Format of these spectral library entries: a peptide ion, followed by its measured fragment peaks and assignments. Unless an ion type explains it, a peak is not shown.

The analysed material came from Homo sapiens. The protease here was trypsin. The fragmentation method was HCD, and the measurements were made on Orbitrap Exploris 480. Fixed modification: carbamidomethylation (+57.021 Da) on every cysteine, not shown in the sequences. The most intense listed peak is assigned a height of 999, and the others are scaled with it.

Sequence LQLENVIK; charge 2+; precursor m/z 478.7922
129.103	345	y1-18
130.087	199	y1-17
147.113	425	y1
225.124	247	b2-17
242.150	453	b2
260.197	227	y2
343.162	78	internal ENV
357.178	245	internal LEN
413.246	168	y7-18^2
456.246	255	internal LENV
473.309	116	y4
602.352	294	y5
715.436	999	y6
826.470	390	y7-17
843.495	169	y7
Reliability: almost certain, 99%

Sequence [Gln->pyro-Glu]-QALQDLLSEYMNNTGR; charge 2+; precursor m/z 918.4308
136.076	283	Y immonium
175.119	175	y1
296.161	171	b3
357.178	301	internal LQD
424.220	169	b4
539.246	999	b5
652.332	250	b6
692.313	168	y6
855.377	255	y7
1071.452	788	y9
1184.538	488	y10
1412.658	166	y12
Reliability: almost certain, 99%